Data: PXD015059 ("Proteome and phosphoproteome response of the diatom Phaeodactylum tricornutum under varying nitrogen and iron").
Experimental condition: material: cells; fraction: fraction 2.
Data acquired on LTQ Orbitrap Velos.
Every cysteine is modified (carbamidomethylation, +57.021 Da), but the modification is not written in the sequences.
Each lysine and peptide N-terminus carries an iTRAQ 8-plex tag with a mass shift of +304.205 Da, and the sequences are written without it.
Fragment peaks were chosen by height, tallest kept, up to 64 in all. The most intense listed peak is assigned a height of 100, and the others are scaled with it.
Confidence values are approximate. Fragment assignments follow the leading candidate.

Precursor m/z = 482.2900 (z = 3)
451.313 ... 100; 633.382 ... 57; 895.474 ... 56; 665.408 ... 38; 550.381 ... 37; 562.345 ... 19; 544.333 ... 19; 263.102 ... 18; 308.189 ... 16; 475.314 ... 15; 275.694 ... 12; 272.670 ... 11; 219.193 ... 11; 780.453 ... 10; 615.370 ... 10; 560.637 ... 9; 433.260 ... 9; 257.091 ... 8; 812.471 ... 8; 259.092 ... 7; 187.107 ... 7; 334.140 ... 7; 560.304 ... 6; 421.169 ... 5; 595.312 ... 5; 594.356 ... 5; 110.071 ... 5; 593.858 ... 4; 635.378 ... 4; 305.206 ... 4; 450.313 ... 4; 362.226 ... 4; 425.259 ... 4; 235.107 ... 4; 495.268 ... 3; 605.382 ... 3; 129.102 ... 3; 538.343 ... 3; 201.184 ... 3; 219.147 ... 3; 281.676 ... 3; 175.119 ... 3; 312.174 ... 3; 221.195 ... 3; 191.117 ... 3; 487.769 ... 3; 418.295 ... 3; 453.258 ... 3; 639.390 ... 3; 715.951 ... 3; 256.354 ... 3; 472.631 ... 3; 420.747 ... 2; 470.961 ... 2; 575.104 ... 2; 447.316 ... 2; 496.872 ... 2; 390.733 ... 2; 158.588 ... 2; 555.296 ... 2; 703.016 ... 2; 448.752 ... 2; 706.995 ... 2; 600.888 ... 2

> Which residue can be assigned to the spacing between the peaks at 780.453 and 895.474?
Gap 115.021: aspartate (D), residue mass 115.027.

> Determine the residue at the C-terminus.
Lysine, K.

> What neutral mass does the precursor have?
The neutral mass is 1443.848 Da, from (m/z − 1.00728) × 3.

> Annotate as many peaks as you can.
{"y1": 451.313, "y2": 550.381, "y2++": 275.694, "y3": 665.408, "y4": 812.471, "b1": 362.226, "b2": 475.314, "b3": 562.345, "b4": 633.382, "b5": 780.453, "b6": 895.474, "b3-H2O": 544.333, "b4-H2O": 615.370, "a2": 447.316, "a4": 605.382, "int. FD-CO": 235.107, "int. FD": 263.102, "int. AFD": 334.140, "int. SAFD": 421.169, "intact tag": 305.206}

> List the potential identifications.
GLSAFDVK
Probability: 99%

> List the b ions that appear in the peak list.
b1, b2, b3, b4, b5 and b6.

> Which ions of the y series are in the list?
y1, y2, y3 and y4.

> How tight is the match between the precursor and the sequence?
Error in ppm: -4.5 (calculated m/z 482.2922).

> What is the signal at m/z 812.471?
The peak at m/z 812.471 belongs to y4, i.e. the last 4 residues (FDVK), charge 1+.